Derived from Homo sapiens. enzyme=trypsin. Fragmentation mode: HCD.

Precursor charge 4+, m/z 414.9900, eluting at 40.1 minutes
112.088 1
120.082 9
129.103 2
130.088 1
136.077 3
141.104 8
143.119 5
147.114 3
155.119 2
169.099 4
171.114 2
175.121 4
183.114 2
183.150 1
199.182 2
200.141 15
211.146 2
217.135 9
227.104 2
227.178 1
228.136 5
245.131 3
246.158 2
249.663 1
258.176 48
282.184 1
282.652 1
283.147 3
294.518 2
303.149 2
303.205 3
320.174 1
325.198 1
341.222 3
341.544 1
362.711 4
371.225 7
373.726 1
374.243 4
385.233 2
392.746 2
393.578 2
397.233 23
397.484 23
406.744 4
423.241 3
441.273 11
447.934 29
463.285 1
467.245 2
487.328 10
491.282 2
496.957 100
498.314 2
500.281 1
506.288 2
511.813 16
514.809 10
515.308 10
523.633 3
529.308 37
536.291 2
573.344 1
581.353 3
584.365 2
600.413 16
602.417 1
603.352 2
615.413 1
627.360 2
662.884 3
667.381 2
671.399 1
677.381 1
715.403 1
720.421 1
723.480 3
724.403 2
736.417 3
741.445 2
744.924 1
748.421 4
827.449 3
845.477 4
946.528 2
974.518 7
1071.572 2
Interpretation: APFYRPLAPELRAR [almost certain]
Mods: none
Theoretical neutral mass: 1655.9260 Da
Error: +3.0 ppm
Explained intensity: 69%
Backbone bonds with an ion: 11 of 13
Organism: Homo sapiens
Observed mass: 1655.931 Da
Order not fixed by the main ion series: P9-E10, L11-R12
Ions assigned: [(496.957, "y12 3+"), (258.176, "y4 2+"), (529.308, "y13 3+"), (447.934, "y11 3+"), (397.484, "y13 4+ 13C"), (397.233, "y13 4+"), (511.813, "y9 2+"), (120.082, "Imm-F"), (217.135, "PF-CO internal"), (141.104, "a2"), (371.225, "y6 2+"), (175.121, "y1"), (169.099, "b2"), (845.477, "b7"), (362.711, "y6-NH3 2+"), (406.744, "y7 2+"), (662.884, "y11-NH3 2+"), (736.417, "y12-NH3 2+"), (245.131, "PF internal"), (423.241, "b7 2+"), (136.077, "Imm-Y"), (581.353, "y10-NH3 2+"), (467.245, "FYR internal"), (227.104, "PE internal"), (498.314, "y4-NH3"), (246.158, "y2"), (385.233, "y3-NH3"), (393.578, "y10 3+"), (627.360, "y5-NH3"), (211.146, "PL internal"), (741.445, "y6"), (282.184, "PLA internal"), (249.663, "y4-NH3 2+"), (183.150, "PL-CO internal"), (671.399, "y11 2+"), (463.285, "y8 2+"), (320.174, "YR internal"), (112.088, "Imm-R-NH3"), (341.544, "y9 3+")]